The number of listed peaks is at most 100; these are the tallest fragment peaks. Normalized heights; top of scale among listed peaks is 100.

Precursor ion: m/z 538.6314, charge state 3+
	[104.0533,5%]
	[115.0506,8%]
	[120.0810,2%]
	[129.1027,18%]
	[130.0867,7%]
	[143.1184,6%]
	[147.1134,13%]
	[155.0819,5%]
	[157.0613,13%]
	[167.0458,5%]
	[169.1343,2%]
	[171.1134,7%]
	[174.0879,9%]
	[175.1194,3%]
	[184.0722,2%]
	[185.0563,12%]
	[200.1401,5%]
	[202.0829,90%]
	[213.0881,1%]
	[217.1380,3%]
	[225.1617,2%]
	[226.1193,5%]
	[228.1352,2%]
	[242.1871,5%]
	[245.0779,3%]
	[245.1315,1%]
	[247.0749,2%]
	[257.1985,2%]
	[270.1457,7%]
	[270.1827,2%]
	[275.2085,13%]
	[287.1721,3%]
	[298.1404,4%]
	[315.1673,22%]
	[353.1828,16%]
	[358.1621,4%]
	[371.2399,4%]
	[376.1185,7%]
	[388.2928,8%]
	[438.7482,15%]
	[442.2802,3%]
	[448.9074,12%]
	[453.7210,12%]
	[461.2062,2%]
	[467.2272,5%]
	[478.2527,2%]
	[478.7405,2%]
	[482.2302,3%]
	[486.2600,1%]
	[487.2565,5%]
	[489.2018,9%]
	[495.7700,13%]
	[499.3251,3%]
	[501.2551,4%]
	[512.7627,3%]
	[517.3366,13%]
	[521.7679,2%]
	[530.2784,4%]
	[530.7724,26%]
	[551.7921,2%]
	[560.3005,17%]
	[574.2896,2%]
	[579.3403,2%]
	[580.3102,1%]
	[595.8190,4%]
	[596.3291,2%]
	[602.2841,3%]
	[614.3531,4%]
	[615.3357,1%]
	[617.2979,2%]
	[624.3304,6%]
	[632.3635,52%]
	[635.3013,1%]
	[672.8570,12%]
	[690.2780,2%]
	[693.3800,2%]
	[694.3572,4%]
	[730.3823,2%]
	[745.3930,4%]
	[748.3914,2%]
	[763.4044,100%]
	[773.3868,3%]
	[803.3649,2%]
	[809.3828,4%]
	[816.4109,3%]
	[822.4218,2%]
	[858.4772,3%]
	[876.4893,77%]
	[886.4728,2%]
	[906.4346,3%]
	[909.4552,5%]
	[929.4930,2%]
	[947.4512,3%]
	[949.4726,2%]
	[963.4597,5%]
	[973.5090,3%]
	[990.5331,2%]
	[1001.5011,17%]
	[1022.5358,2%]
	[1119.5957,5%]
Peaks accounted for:
y1+ +R	175.1194
y3+ +PV	371.2399
y4+ +A	442.2802
y5+ +H	579.3403
y6+ +N	693.3800
y7+ +E	822.4218
y8+ +S	909.4552
y9+ +L	1022.5358
y10+ +P	1119.5957
y10++	560.3005
y11++ +A	595.8190
y12++ +G	624.3304
y13++ +P	672.8570
y13+++	448.9074
b2+ +GL	171.1134
b3+ +V	270.1827
y10-NH3++	551.7921
a2+	143.1184
a3+	242.1871
Best match: GLVPGAPLSENHAPVR
How sure: high, 90%
Alternatives: none found
Calculated monoisotopic mass: 1612.8685 Da
Precursor error: +2.4 ppm
Backbone bonds with an ion: 13 of 15
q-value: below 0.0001
Protein: Glutamine synthetase (SAMN02745219_02631, A0A1M6JK57)
Protein positions: 360-375
Apparently also in the isolation window: SNLMDELKK/2 at m/z 539.29, with y1+ 147.1134, b2+ 202.0829, y2+ 275.2085, b3+ 315.1673, y3+ 388.2928, y4+ 517.3366, y5+ 632.3635, b6+ 690.2780, y6+ 763.4044, b7+ 803.3649, y7+ 876.4893, y8+ 990.5331

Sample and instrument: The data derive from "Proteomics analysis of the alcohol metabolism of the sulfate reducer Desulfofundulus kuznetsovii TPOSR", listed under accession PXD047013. Sample origin: Desulfofundulus sp. TPOSR. Conditions of this sample: strain: TPOSR (DSM 110707); genome: GCF_011393055.1; material: cells; treatment: lactate (20 mM) as electron donor; time: mid-exponential phase. The digesting enzyme was trypsin. Spectra from Orbitrap Exploris 480, fragmentation method HCD.